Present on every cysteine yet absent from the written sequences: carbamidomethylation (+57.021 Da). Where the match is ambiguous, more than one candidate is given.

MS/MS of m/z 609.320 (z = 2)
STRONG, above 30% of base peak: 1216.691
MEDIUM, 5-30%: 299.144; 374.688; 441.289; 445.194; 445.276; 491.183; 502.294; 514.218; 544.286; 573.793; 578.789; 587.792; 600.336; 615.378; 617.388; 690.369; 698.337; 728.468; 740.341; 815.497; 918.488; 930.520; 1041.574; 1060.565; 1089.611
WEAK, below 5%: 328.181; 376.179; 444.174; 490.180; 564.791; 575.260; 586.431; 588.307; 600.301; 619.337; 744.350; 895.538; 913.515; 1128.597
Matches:
1. ASEDSILGQGLK	highly likely
2. ASEDSLLGQGLK	less likely
I/L variants: identical fragment masses.
Elemental formula: C51H88N14O20
Calculated mass: 1216.6299 Da
Share of listed intensity explained: 29%
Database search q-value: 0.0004
Assigned peaks (first sequence): EDSI internal at 445.194; y4+ at 445.276; b5+ at 490.180; y5+ at 502.294; y11-H2O++ at 564.791; y11++ at 573.793; y6+ at 615.378; b7-H2O+ at 698.337; y7+ at 728.468; y8+ at 815.497; y9-NH3+ at 913.515; y9+ at 930.520; y10-H2O+ at 1041.574; y11-H2O+ at 1128.597

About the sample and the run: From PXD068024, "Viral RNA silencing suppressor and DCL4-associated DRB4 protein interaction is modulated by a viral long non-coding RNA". Sample: Nicotiana benthamiana. The sample: material: leaf; treatment: TurboID-EYFP-p14 (bait); extract: streptavidin enrichment of biotinylated proteins; dose: 200 µM biotin; time: 40 h post-infiltration plus 6 h biotin; method: timsTOF Pro 2, DDA. The peptides result from digestion with trypsin.